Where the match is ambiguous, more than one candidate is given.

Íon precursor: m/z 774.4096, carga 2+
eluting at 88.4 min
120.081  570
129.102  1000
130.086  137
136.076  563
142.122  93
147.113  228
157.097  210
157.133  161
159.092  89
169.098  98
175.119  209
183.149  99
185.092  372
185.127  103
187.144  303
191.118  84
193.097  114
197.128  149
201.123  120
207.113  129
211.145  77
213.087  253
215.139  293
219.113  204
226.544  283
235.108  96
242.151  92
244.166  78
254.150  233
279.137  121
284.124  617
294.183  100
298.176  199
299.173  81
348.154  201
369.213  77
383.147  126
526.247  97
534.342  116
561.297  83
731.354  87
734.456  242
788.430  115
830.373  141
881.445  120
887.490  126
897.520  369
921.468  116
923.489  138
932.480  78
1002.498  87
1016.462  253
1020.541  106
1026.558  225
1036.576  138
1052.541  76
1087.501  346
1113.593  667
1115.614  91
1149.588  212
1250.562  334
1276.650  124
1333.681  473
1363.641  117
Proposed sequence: LTGYSEYSIFVLR
Estimated confidence: 99%
Competing matches: none
Share of listed intensity explained: 35%
Organism: Fervidobacterium pennivorans
Neutral mass: 1546.805 Da
Order taken from the database: L1-T2, S8-I9, F10-L12
Ion assignments: [(120.081, "imm(F)"), (136.076, "imm(Y)"), (175.119, "y1"), (187.144, "a2"), (197.128, "b2-H2O"), (215.139, "b2"), (244.166, "a3"), (254.150, "b3-H2O"), (534.342, "y4"), (734.456, "y6"), (897.520, "y7"), (1026.558, "y8"), (1113.593, "y9"), (1276.650, "y10"), (1333.681, "y11")]

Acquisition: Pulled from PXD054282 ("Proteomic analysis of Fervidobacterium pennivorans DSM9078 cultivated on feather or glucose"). Species sampled: Fervidobacterium pennivorans DSM 9078. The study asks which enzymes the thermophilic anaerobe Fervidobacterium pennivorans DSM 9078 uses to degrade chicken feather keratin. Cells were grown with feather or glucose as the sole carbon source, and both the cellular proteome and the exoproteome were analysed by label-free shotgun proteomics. Experimental condition: strain: DSM 9078; genome: CP003260. Digestion enzyme: trypsin. MS/MS acquired on Orbitrap Exploris 480.